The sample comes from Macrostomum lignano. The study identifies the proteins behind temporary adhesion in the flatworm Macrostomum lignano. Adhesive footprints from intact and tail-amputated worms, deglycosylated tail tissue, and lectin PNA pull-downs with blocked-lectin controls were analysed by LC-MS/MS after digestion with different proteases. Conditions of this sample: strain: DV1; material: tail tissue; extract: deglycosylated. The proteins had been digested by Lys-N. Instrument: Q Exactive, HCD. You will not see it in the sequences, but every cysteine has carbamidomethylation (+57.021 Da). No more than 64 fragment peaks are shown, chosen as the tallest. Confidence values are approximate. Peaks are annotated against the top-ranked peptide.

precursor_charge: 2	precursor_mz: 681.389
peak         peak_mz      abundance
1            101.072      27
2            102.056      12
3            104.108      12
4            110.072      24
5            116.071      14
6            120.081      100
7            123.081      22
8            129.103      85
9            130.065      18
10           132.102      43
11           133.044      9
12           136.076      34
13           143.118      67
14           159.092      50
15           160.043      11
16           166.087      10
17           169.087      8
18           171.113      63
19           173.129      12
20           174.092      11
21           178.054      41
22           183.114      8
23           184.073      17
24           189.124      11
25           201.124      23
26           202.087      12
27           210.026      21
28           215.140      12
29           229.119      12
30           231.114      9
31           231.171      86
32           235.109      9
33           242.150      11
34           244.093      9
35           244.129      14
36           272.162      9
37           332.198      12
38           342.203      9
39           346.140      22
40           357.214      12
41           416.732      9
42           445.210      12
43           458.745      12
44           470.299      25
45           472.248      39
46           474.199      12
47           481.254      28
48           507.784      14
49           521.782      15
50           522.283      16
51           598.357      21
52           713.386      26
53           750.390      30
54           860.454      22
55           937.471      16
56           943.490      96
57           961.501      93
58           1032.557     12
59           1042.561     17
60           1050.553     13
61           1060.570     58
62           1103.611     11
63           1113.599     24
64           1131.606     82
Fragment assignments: y1+ +L (132.102), y2+ +V (231.171), b2+ +KD (244.129), b3+ +L (357.214), b4+ +L (470.299), b5+ +Q (598.357), b6+ +D (713.386), b7+ +F (860.454), b8+ +T (961.501), b8++ (481.254), b9+ +V (1060.570), b10+ +A (1131.606), b8-H2O+ (943.490), b8-H2O++ (472.248), b9-H2O+ (1042.561), b9-H2O++ (521.782), b10-H2O+ (1113.599), a10+ (1103.611), internal-VA-CO (143.118), internal-VA (171.113), internal-TV-CO (173.129), internal-TV-H2O (183.114), internal-TV (201.124), internal-DL (229.119), internal-LQ (242.150), internal-QD (244.093), internal-TVA (272.162), internal-DLL (342.203), Imm-Q (101.072), Imm-F (120.081), b9-H2O++ isotope (522.283)
Match: KDLLQDFTVAVL (confident)
Chemical formula: C63H104N14O19
Calculated monoisotopic mass: 1360.7602 Da
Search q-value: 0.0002
Measured neutral mass: 1360.763 Da